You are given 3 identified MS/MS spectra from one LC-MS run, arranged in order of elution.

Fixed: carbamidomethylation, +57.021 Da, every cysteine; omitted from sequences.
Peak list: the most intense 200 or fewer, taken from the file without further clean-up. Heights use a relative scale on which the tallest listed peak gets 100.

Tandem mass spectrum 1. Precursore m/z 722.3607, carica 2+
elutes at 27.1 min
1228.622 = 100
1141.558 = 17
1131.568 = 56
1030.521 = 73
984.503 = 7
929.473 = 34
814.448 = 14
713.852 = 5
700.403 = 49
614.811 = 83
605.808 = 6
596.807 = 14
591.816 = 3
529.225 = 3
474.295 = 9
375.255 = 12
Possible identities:
  TNPTTS(fo)NPEVSIR: 0.90
Modified residues: formylation on S6
Elemental formula: C59H98N18O24
Error: +4.6 ppm
Share of listed intensity explained: 87%
Backbone bonds with an ion: 6 of 12
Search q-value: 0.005
From protein: ATP synthase subunit beta, chloroplastic (atpB, P19366)
Protein positions: 3-15
Residues the ladder does not order: T1-N2, P8-R13
Identified fragments: 700.403 -> y6 | 814.448 -> y7 +N | 929.473 -> y8 +S(fo) | 1030.521 -> y9 +T | 1131.568 -> y10 +T | 1228.622 -> y11 +P | 614.811 -> y11++ | 605.808 -> y11-H2O++ | 713.852 -> precursor-NH3++ | 529.225 -> int. PTTS(fo)N

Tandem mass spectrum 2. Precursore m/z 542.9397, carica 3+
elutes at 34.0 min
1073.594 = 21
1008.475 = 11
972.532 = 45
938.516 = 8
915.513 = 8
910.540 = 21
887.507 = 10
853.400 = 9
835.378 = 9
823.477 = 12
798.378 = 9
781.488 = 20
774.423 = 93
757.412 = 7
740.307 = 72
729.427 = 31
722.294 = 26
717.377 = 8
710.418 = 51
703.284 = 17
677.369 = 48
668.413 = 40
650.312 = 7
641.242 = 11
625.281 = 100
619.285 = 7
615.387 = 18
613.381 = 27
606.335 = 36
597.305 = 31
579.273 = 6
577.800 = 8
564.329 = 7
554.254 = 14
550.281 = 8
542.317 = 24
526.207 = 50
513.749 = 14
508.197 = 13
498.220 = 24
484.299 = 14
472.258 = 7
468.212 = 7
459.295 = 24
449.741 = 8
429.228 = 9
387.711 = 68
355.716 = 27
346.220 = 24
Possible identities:
  VSSVEVDLPAM(ox)LAQK plus an aluminium ion in place of three protons (+23.958 Da), site not determined: 0.90
Identified fragments: 459.295 -> y4 | 606.335 -> y5 +M(ox) | 677.369 -> y6 +A | 774.423 -> y7 +P | 387.711 -> y7++ | 887.507 -> y8 +L | 526.207 -> b5 | 625.281 -> b6 +V | 740.307 -> b7 +D | 853.400 -> b8 +L | 710.418 -> y7-CH4SO | 355.716 -> y7-CH4SO++ | 508.197 -> b5-H2O | 722.294 -> b7-H2O | 835.378 -> b8-H2O | 498.220 -> a5

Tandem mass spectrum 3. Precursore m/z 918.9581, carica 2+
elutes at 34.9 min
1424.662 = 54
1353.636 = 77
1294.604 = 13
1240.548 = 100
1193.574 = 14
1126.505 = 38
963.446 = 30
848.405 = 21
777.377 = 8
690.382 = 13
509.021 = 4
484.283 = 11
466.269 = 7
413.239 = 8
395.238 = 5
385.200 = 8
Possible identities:
  EAVLAINYDASSEDIAR: 0.90
Modified residues: none
Elemental formula: C78H125N21O30
Error: +6.3 ppm
Share of listed intensity explained: 86%
Backbone bonds with an ion: 7 of 16
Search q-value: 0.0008
Residues the ladder does not order: E1-L4, S11-R17
Identified fragments: 777.377 -> y7 | 848.405 -> y8 +A | 963.446 -> y9 +D | 1126.505 -> y10 +Y | 1240.548 -> y11 +N | 1353.636 -> y12 +I | 1424.662 -> y13 +A | 413.239 -> b4 | 484.283 -> b5 +A | 466.269 -> b5-H2O

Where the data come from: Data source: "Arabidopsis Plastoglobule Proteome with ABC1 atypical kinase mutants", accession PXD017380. The sample derives from Arabidopsis thaliana. Recorded for this sample: strain: Col-0; time: 2.5 weeks growth; medium: soil, 16 hour photoperiod. Protease used: trypsin. Data acquired on Q Exactive.